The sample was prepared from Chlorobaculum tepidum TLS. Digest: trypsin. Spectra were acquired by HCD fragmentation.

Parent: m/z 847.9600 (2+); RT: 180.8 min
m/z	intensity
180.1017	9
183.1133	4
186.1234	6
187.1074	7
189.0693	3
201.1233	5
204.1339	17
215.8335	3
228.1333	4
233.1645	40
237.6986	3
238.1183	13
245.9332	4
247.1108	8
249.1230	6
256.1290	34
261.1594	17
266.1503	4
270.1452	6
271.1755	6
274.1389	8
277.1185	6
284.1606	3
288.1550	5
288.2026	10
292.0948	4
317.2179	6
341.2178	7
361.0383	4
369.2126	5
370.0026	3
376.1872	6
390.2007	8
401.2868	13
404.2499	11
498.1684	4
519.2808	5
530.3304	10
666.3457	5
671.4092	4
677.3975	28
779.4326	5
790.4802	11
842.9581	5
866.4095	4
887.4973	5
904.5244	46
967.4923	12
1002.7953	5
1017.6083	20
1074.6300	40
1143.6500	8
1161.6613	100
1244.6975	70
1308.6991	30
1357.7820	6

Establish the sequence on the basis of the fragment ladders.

The precursor at m/z 847.9600, charge 2+, has a neutral mass of 1693.905 Da.

Here is the y series, read from the C-terminus and starting from water plus a proton (19.018):
y2 288.2026: +269.1848 = possibly L/I + R (order not shown)
y3 401.2868: +113.0842 = L/I
y4 530.3304: +129.0436 = E
y5 677.3975: +147.0671 = F
y6 790.4802: +113.0827 = L/I
y7 904.5244: +114.0442 = N
y8 1017.6083: +113.0839 = L/I
y9 1074.6300: +57.0217 = G
y10 1161.6613: +87.0313 = S
y11 1308.6991: +147.0378 = M(+15.99)
MH+ minus the last y ion: 386.21 = a gap of unknown composition

The b ions, taken from the N-terminus, build up from a proton (1.007):
b2 187.1074: +186.1001 = possibly S + V (order not shown)
b3 274.1389: +87.0315 = S

b 274.1389 plus y 1308.6991 differs from the neutral mass plus two protons by 113.08 = L/I

Result: <gap 186.1001>SLM[Oxidation]SGLNLFEL<gap 269.1848>, incomplete where a mass is shown. L = Leu or Ile.

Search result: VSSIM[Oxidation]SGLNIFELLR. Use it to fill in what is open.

186.1001 = VS (calculated 186.100)
269.1848 = LR (calculated 269.185)
Total: 1693.907 Da calculated, 1693.905 Da from the precursor.

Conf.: firm, 99%
Peak identities: 183.1133: internal-SI-18, 187.1074: b2, 201.1233: internal-SI, 228.1333: internal-LN, 249.1230: internal-FE-28, 256.1290: b3-18, 270.1452: internal-SSI-18, 271.1755: y2-17, 274.1389: b3, 277.1185: internal-FE, 288.1550: internal-SSI, 288.2026: y2, 292.0948: internal-M[Oxidation]SG, 341.2178: internal-LNI, 369.2126: b4-18, 401.2868: y3, 530.3304: y4, 677.3975: y5, 790.4802: y6, 887.4973: y7-17, 904.5244: y7, 1017.6083: y8, 1074.6300: y9, 1143.6500: y10-18, 1161.6613: y10, 1244.6975: y11-64, 1308.6991: y11, 1357.7820: y12-64
Likely co-fragmented peptide: IFEVM[Oxidation]VEGHWETVGMLFDSLGK/3 at m/z 847.41, with 204.1339: y2, 261.1594: b2, 317.2179: y3, 390.2007: b3, 404.2499: y4, 519.2808: y5, 666.3457: y6, 779.4326: y7, 967.4923: y9